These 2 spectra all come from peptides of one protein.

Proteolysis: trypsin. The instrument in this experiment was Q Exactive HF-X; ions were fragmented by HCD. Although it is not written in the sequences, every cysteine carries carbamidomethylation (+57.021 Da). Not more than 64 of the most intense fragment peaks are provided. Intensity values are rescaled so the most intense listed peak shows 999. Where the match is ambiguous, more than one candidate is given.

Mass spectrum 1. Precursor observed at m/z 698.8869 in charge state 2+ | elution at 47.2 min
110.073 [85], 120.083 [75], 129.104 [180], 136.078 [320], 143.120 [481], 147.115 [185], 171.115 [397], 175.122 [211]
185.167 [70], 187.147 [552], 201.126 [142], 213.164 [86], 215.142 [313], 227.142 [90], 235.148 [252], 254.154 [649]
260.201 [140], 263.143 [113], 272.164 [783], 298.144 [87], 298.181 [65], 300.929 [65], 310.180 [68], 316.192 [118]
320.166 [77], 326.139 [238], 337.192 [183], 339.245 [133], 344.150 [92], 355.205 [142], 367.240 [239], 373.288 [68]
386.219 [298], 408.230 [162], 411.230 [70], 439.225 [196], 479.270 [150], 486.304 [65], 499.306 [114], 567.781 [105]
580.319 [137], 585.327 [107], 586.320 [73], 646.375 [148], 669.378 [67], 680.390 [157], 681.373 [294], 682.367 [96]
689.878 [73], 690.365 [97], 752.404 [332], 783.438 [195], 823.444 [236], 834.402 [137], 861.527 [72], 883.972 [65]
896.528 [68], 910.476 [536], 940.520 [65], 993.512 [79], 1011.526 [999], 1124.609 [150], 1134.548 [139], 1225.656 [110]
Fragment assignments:
110.073	H immonium
120.083	F immonium
175.122	y1+
201.126	a2+
254.154	GTI-H2O internal
272.164	GTI internal
326.139	b3-NH3+
386.219	y3+
499.306	y4+
646.375	y5+
689.878	p-H2O++
690.365	p-NH3++
783.438	y6+
896.528	y7+
1011.526	b9+
Likeliest peptide: DLNGTIHFIPNR
P(correct): 90%

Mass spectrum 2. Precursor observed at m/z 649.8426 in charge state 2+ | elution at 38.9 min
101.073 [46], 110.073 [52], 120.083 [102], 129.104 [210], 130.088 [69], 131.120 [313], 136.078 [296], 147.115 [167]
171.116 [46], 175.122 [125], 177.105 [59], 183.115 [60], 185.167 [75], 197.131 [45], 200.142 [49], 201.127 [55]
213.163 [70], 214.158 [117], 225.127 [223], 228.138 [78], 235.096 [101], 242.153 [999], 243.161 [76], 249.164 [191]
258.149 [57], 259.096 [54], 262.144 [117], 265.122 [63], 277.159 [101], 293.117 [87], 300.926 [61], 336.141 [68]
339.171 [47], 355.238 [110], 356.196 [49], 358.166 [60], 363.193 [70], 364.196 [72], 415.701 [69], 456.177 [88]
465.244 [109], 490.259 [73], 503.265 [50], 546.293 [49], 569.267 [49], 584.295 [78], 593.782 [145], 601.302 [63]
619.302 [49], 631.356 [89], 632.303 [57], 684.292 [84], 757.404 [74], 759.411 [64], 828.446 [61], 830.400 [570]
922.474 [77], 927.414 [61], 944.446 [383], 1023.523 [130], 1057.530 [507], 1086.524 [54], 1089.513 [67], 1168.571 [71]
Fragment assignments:
101.073	Q immonium
129.104	y1-H2O+
130.088	y1-NH3+
147.115	y1+
200.142	IN-CO internal
214.158	a2+
225.127	b2-NH3+
228.138	IN internal
242.153	b2+
262.144	y2+
355.238	b3+
356.196	QIN internal
358.166	EDI internal
415.701	y7++
456.177	PNED internal
490.259	y4+
569.267	PNEDI internal
584.295	y10-H2O++
619.302	y5+
684.292	PNEDID internal
830.400	y7+
927.414	y8-NH3+
944.446	y8+
1057.530	y9+
1168.571	y10-NH3+
Likeliest peptide: IQINPNEDIDK
P(correct): 99%
Another precursor seems to contribute: YLTYNVEAAQK (2+, m/z 650.34): b2+ 277.159, y5+ 546.293, y7+ 759.411, y8+ 922.474, y9+ 1023.523

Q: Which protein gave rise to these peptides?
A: Mechanosensitive ion channel family protein (mscT, A0A291BZ52, Brochothrix thermosphacta).

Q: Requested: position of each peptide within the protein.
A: DLNGTIHFIPNR (170-181), IQINPNEDIDK (200-210).

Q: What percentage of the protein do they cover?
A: Together they cover 23 out of 292 residues (8%).